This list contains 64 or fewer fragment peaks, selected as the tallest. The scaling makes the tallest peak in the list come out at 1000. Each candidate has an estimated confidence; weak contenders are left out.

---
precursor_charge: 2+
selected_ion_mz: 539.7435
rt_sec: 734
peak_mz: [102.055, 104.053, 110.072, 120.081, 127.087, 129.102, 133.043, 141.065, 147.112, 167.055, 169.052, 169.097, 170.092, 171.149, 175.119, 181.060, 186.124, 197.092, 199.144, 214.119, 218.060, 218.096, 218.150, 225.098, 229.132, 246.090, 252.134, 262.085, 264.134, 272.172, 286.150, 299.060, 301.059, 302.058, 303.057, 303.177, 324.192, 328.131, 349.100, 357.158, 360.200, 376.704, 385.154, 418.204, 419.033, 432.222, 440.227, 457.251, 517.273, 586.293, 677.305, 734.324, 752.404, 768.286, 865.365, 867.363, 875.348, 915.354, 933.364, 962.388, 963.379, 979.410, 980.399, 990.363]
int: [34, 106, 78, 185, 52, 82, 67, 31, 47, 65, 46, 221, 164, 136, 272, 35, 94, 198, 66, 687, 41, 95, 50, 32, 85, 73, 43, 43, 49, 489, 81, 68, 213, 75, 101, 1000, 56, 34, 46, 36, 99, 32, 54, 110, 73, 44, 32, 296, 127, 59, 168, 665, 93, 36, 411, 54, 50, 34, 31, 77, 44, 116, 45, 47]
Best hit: VNMGC[Carbamidomethyl]VDQR, probability 99%
Theoretical neutral mass: 1077.4695 Da; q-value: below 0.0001; From protein: Ubiquitin-conjugating enzyme E2 isoform (UBCX, Q8VZX3); Location: 82-90; Taxon: Chlamydomonas reinhardtii
Fragment ions: M immonium at 104.053 | C(cam) immonium at 133.043 | y1 at 175.119 | a2 at 186.124 | b2-NH3 at 197.092 | b2 at 214.119 | int. GC[Carbamidomethyl] at 218.060 | int. NM-CO at 218.096 | int. NM at 246.090 | y2-NH3 at 286.150 | y2 at 303.177 | b3-NH3 at 328.131 | int. MGC[Carbamidomethyl] at 349.100 | b4-NH3 at 385.154 | y3 at 418.204 | y4 at 517.273 | y5 at 677.305 | y6 at 734.324 | y7 at 865.365 | y8-NH3 at 962.388 | y8 at 979.410

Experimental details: The sample material stems from Chlamydomonas reinhardtii. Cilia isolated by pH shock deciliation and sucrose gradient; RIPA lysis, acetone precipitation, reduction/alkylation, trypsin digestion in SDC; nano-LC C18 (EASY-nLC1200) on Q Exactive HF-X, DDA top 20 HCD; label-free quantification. The sample: strain: 21gr (CC-1690, mt+); genotype: wild type; material: cilia. Proteins were digested with trypsin. Dissociation method: HCD.